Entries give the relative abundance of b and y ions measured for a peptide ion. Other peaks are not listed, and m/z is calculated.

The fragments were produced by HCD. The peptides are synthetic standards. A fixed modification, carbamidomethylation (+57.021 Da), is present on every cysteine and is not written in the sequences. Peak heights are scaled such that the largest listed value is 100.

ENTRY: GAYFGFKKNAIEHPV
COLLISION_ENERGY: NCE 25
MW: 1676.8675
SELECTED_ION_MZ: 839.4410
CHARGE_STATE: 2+
"ProductMz","height","Ion"
"215.139","27","y2"
"292.129","4","b3"
"352.198","9","y3"
"481.241","3","y4"
"594.325","3","y5"
"643.287","3","b6"
"665.362","2","y6"
"693.880","7","y12++"
"732.375","100","b13++"
"775.412","5","y13++"
"779.405","5","y7"
"780.902","7","b14++"
"899.477","3","b8"
"907.500","5","y8"
"1035.595","4","y9"
"1084.557","4","b10"
"1197.641","3","b11"
"1239.684","4","y11"
"1326.684","8","b12"
"1463.743","10","b13"

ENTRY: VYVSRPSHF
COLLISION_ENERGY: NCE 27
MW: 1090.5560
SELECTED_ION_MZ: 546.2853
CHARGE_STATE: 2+
"ProductMz","height","Ion"
"166.086","21","y1"
"263.139","47","b2"
"415.219","15","y7++"
"463.746","29","b8++"
"487.230","13","y4"
"496.751","46","y8++"
"605.341","15","b5"
"730.363","50","y6"
"789.425","16","b7"
"829.432","100","y7"
"992.495","21","y8"

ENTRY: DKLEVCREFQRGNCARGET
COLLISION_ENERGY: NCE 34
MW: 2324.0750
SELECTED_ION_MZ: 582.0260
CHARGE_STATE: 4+
"ProductMz","height","Ion"
"120.066","9","y1"
"244.129","14","b2"
"347.153","1","y6++"
"357.213","6","b3"
"404.174","1","y7++"
"451.232","1","b7++"
"462.231","1","y4"
"486.256","1","b4"
"487.914","1","b11+++"
"510.736","1","y9++"
"515.753","1","b8++"
"527.583","1","y13+++"
"533.268","3","y5"
"574.765","2","y10++"
"580.927","5","y14+++"
"585.324","1","b5"
"589.287","1","b9++"
"598.279","1","b14+++"
"613.949","20","y15+++"
"648.299","4","y11++"
"656.964","55","y16+++"
"673.992","10","b16+++"
"693.298","1","y6"
"694.658","100","y17+++"
"712.820","3","y12++"
"731.367","1","b11++"
"737.357","1","y18+++"
"807.341","1","y7"
"864.363","2","y8"

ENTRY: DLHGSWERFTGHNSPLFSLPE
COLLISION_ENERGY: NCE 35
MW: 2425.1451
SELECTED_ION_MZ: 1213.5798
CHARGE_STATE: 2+
"ProductMz","height","Ion"
"148.060","4","y1"
"245.113","67","y2"
"366.177","46","b3"
"423.199","12","b4"
"510.231","13","b5"
"696.310","7","b6"
"712.329","29","b12++"
"769.350","64","b13++"
"812.866","100","b14++"
"825.353","10","b7"
"861.393","36","b15++"
"917.935","68","b16++"
"981.454","9","b8"
"991.469","28","b17++"
"1034.985","26","b18++"
"1091.527","14","b19++"
"1128.522","6","b9"
"1229.570","10","b10"
"1286.591","8","b11"
"1423.650","8","b12"

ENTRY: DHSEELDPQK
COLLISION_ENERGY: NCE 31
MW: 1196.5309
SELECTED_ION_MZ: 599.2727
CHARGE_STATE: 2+
"ProductMz","height","Ion"
"147.113","21","y1"
"253.093","61","b2"
"275.171","6","y2"
"340.125","9","b3"
"372.224","100","y3"
"541.759","14","y9++"
"598.210","11","b5"
"711.294","15","b6"
"826.321","56","b7"
"858.420","7","y7"
"945.452","44","y8"